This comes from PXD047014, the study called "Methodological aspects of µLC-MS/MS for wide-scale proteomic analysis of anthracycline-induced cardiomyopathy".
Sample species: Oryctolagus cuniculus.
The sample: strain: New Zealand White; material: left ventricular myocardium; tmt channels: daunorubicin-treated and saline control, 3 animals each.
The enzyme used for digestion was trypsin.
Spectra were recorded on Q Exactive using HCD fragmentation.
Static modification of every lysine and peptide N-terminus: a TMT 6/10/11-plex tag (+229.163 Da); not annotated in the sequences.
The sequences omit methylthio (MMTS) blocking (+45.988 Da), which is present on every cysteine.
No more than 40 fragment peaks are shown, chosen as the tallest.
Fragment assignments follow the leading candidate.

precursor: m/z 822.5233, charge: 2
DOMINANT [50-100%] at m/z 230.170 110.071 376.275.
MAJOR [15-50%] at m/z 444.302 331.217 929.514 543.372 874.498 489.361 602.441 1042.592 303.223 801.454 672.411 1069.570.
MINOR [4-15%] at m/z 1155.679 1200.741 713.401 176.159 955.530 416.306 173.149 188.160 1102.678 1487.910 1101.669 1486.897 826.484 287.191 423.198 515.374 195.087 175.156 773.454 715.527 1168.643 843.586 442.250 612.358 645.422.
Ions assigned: 376.275 y1 +K | 489.361 y2 +L | 602.441 y3 +L | 715.527 y4 +L | 843.586 y5 +Q | 1101.669 y7 +EE | 1200.741 y8 +V | 331.217 b1 +T | 444.302 b2 +I | 543.372 b3 +V | 672.411 b4 +E | 801.454 b5 +E | 929.514 b6 +Q | 1042.592 b7 +L | 1155.679 b8 +L | 303.223 a1 | 416.306 a2 | 515.374 a3 | 773.454 a5 | 230.170 whole tag | 1102.678 y7+i
Suggested sequence: TIVEEQLLLK
Probability: 99%
Molecular formula: C70[13C]8H136N14[15N]2O21 | Precursor error: +2.8 ppm | Explained intensity: 66% | Source protein: Complex I assembly factor ACAD9, mitochondrial (ACAD9, G1T1P3) | Location: 522-531 | Organism: Oryctolagus cuniculus